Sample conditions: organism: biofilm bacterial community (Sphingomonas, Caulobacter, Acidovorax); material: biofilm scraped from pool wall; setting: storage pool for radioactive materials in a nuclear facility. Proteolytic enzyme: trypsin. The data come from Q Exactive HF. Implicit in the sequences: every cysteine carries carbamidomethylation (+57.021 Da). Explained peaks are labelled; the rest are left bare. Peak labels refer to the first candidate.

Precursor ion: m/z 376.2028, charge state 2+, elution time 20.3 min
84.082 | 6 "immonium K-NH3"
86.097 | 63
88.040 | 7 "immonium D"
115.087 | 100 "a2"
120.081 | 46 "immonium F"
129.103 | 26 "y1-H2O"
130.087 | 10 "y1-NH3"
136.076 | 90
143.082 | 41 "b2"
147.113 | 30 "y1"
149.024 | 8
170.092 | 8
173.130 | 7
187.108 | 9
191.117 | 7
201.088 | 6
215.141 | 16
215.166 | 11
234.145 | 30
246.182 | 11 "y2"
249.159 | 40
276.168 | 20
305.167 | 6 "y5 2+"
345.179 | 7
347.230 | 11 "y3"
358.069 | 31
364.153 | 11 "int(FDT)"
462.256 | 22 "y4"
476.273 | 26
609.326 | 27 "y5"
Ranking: {"AAFDTVK": "confident"}
Precursor error: -0.2 ppm; Observed mass: 750.391 Da